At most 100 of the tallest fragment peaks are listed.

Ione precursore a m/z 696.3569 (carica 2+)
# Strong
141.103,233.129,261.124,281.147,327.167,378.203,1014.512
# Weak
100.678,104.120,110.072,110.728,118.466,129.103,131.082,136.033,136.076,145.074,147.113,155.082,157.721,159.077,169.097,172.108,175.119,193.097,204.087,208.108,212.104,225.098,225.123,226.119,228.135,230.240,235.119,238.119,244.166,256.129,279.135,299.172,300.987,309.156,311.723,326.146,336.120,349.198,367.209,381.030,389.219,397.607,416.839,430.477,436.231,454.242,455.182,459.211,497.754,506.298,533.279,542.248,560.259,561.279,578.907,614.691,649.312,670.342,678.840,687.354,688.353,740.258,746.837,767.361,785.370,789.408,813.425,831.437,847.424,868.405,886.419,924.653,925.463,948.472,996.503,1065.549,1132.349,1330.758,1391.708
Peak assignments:
mz,ion
110.072,imm H
131.082,GT-CO internal
136.076,imm Y
141.103,a2+
155.082,PG internal
159.077,GT internal
169.097,b2+
208.108,b3-H2O+
225.098,HS internal
226.119,b3+
233.129,PY-CO internal
235.119,PH internal
238.119,PGT-H2O internal
256.129,PGT internal
261.124,PY internal
281.147,y2+
299.172,a4+
309.156,b4-H2O+
326.146,SHT internal
327.167,b4+
349.198,HTK-H2O internal
367.209,HTK internal
378.203,y3+
389.219,KPY internal
454.242,SHTK internal
459.211,PHSH internal
506.298,y4+
533.279,y9++
560.259,PHSHT internal
561.279,b6+
687.354,precursor-H2O++
688.353,PHSHTK internal
767.361,b8-H2O+
785.370,b8+
813.425,y7-H2O+
831.437,y7+
868.405,b9-H2O+
886.419,b9+
996.503,b10-H2O+
1014.512,b10+
1065.549,y9+
1391.708,precursor+
Top candidate: APGTPHSHTKPYV - high, 99%
Elemental formula: C63H94N18O18; Error: -0.1 ppm; Bonds covered: 8 of 12; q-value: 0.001; Protein match: Large ribosomal subunit protein eL18 (Rpl18, P35980); Species: Mus musculus; Neutral mass: 1390.699 Da; Order not fixed by the main ion series: A1-P2, P5-H6, S7-H8, Y12-V13

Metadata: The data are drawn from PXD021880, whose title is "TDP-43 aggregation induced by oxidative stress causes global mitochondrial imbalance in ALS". Sampled organism(s): Mus musculus. Proteins were subjected to digestion with trypsin. The measurements were made on Q Exactive HF. Charge deconvolution was applied to those fragments whose charge was readable.